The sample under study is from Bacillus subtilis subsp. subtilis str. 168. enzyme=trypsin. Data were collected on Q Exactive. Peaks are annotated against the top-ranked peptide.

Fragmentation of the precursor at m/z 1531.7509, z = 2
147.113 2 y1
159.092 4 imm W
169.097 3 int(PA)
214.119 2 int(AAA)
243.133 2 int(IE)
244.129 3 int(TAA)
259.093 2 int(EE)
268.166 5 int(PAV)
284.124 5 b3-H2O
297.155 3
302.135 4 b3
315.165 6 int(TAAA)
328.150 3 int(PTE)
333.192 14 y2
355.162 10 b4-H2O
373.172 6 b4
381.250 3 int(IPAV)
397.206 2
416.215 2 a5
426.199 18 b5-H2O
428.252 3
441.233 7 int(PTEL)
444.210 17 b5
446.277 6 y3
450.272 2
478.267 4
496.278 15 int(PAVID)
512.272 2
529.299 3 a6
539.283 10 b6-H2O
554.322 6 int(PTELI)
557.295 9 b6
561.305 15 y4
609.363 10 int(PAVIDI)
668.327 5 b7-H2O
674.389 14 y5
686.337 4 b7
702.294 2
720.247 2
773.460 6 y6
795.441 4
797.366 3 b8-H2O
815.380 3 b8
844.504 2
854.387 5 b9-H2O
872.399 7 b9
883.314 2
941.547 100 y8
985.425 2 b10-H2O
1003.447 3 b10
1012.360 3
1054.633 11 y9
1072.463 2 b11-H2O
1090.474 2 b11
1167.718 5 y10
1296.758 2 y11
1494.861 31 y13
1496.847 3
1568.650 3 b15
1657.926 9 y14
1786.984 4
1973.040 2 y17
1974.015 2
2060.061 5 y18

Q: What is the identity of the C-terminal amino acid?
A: K (lysine).

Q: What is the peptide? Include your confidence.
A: {"ETAAAIEEGMSGEEYPTELIPAVIDIWK": "very high"}

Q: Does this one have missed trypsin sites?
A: None.

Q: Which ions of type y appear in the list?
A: y1, y2, y3, y4, y5, y6, y8, y9, y10, y11, y13, y14, y17 and y18.

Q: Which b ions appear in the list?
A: b3, b4, b5, b6, b7, b8, b9, b10, b11 and b15.

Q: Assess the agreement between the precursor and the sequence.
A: Calculation gives m/z 1531.7494, hence an error of +1.0 ppm.